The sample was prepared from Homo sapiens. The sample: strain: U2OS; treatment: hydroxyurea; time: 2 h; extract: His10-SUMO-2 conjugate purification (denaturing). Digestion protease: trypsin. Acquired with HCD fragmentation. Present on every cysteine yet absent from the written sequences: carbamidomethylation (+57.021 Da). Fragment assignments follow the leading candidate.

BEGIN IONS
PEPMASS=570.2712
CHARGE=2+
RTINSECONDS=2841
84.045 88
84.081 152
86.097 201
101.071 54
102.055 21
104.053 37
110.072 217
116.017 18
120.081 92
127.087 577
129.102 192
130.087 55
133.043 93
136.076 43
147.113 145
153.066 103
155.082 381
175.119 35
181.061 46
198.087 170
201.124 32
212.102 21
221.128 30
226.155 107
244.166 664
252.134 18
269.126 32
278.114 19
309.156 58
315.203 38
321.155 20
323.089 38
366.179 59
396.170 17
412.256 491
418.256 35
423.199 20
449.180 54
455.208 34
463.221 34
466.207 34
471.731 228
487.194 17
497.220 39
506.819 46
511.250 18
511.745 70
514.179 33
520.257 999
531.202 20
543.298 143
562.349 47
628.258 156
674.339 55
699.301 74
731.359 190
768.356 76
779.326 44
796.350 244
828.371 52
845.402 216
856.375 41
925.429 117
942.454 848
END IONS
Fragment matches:
  147.113 y1 +K
  244.166 y2 +P
  315.203 y3 +A
  412.256 y4 +P
  543.298 y5 +M
  674.339 y6 +M
  731.359 y7 +G
  366.179 y7^2
  845.402 y8 +N
  942.454 y9 +P
  471.731 y9^2
  520.257 y10^2 +P
  198.087 b2 +[+43.0058]-GP
  466.207 b5 +PNG
  129.102 y1-H2O
  130.087 y1-NH3
  226.155 y2-H2O
  828.371 y8-NH3
  925.429 y9-NH3
  463.221 y9-NH3^2
  511.745 y10-NH3^2
  449.180 b5-NH3
  212.102 internal PN
  269.126 internal PNG
  309.156 internal PPN
  497.220 internal PPNGM
  531.202 internal PNGMM
  628.258 internal PPNGMM
  84.081 imm(K-NH3)
  104.053 imm(M)
Assignment: [+43.0058]-GPPNGMMPAPK
Probability: 99%
Chemical formula: C48H78N14O14S2; Explained intensity: 66%; Backbone bonds with an ion: 10 of 10; Protein match: E3 SUMO-protein ligase CBX4 (CBX4, O00257); Organism: Homo sapiens; Residues whose order the peaks leave open: none